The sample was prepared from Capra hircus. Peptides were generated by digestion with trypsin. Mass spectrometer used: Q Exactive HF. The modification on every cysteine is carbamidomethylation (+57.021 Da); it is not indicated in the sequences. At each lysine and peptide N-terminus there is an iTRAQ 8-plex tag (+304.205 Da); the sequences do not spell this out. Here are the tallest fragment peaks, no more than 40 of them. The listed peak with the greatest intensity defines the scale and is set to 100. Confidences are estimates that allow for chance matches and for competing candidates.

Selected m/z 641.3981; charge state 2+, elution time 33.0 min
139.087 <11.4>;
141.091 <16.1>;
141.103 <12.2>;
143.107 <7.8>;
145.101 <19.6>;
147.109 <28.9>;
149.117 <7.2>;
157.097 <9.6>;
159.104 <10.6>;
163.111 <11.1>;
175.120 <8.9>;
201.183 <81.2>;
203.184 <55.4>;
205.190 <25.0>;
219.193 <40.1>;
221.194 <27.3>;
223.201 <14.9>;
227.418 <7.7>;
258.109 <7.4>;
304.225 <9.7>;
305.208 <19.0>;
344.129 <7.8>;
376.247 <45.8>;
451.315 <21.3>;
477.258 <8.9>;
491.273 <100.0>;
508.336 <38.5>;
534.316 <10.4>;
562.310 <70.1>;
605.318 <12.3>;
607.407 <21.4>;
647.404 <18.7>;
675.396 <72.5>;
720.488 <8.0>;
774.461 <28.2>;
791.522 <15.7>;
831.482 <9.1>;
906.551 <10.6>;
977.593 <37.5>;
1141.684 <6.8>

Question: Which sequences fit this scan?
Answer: ADALVGK
Probability correct: 99%

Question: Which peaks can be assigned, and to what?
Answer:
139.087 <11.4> ?;
141.091 <16.1> ?;
141.103 <12.2> ?;
143.107 <7.8> ?;
145.101 <19.6> ?;
147.109 <28.9> ?;
149.117 <7.2> ?;
157.097 <9.6> internal-VG;
159.104 <10.6> ?;
163.111 <11.1> ?;
175.120 <8.9> ?;
201.183 <81.2> ?;
203.184 <55.4> ?;
205.190 <25.0> ?;
219.193 <40.1> ?;
221.194 <27.3> ?;
223.201 <14.9> ?;
227.418 <7.7> ?;
258.109 <7.4> ?;
304.225 <9.7> ?;
305.208 <19.0> whole tag;
344.129 <7.8> ?;
376.247 <45.8> b1;
451.315 <21.3> y1;
477.258 <8.9> ?;
491.273 <100.0> b2;
508.336 <38.5> y2;
534.316 <10.4> a3;
562.310 <70.1> b3;
605.318 <12.3> ?;
607.407 <21.4> y3;
647.404 <18.7> ?;
675.396 <72.5> b4;
720.488 <8.0> y4;
774.461 <28.2> b5;
791.522 <15.7> y5;
831.482 <9.1> b6;
906.551 <10.6> y6;
977.593 <37.5> ?;
1141.684 <6.8> ?